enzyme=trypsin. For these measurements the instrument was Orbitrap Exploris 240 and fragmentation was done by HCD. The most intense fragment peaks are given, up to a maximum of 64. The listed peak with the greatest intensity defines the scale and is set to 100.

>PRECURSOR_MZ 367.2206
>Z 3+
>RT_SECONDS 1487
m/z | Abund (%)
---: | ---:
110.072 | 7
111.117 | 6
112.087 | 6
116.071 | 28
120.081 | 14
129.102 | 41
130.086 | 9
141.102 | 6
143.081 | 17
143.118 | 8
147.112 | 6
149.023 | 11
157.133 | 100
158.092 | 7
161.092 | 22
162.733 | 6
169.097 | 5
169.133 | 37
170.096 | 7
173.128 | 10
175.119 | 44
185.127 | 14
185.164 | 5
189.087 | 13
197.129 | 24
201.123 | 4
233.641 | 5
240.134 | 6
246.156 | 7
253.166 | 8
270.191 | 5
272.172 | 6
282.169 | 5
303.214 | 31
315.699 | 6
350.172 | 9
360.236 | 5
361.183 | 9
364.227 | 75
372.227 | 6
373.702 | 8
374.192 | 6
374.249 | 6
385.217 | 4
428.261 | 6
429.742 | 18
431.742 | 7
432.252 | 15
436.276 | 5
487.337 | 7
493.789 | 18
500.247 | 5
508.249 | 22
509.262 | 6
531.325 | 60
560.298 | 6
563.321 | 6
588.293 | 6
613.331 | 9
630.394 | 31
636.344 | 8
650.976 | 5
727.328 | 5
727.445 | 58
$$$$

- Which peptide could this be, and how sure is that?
  ALSTPVVEKR [99%]

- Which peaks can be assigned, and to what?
  y1 +R 175.119, y2 +K 303.214, y3 +E 432.252, y4 +V 531.325, y5 +V 630.394, y5++ 315.699, y6 +P 727.445, y6++ 364.227, b2 +AL 185.127, y1-NH3 158.092, a2 157.133, int ST-CO 161.092, int PV-CO 169.133, int LS-CO 173.128, int ST 189.087, int PV 197.129, int LS 201.123, imm. R-NH3 112.087